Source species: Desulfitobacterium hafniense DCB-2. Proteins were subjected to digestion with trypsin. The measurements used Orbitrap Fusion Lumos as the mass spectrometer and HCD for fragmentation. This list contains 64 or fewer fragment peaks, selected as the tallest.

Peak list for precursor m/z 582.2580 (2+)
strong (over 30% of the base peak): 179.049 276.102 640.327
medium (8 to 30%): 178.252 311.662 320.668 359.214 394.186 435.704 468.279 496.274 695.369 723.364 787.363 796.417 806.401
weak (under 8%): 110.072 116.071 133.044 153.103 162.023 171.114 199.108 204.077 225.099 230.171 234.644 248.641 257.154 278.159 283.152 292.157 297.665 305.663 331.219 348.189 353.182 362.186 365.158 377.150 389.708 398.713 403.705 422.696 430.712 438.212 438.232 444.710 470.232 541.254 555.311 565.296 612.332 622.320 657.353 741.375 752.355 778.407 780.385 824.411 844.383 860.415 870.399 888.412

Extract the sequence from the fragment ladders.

The precursor has m/z 582.2580 and charge 2+, which gives a neutral mass of 1162.501 Da.

The y-ion series, read from the C-terminus, with a start of 19.018 (water plus a proton):
y1 179.049: +160.031 = C(+57.02)
y2 276.102: +97.053 = P
y3 377.150: +101.048 = T
Subtracting the last y ion from MH+: 786.36 = a gap of unknown composition

Beginning at a proton (1.007), read the b ions from the N-terminus:
b1 359.214: +358.207 = E with the terminal +229.16
b2 496.274: +137.060 = H
b4 640.327: +144.053 = maybe G + S; order not shown
b5 787.363: +147.036 = M(+15.99)
b6 888.412: +101.049 = T
Step from the final b ion to the whole peptide (MH+ - H2O): 257.09 = maybe C(+57.02) + P, or E + Q; order not shown

That gives [TMT6plex]-EH[144.053 Da]M[Oxidation]TPC[Carbamidomethyl]; these steps do not settle the rest.

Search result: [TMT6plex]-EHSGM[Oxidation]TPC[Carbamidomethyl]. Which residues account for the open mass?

SG weighs 144.053, for the gap of 144.053.
The peptide's calculated mass is 1162.495 Da.

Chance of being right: 99%
Identified fragments: [(110.072, "immonium H"), (133.044, "immonium C(cam)"), (171.114, "internal TP-CO"), (179.049, "y1"), (199.108, "internal TP"), (225.099, "internal HS"), (230.171, "cleaved tag"), (276.102, "y2"), (311.662, "b4-H2O^2"), (320.668, "b4^2"), (331.219, "a1"), (359.214, "b1"), (377.150, "y3"), (394.186, "b5^2"), (435.704, "b6-H2O^2"), (444.710, "b6^2"), (468.279, "a2"), (496.274, "b2"), (555.311, "a3"), (565.296, "b3-H2O"), (612.332, "a4"), (622.320, "b4-H2O"), (640.327, "b4"), (723.364, "b5-CH4SO"), (787.363, "b5"), (824.411, "b6-CH4SO"), (860.415, "a6"), (870.399, "b6-H2O"), (888.412, "b6")]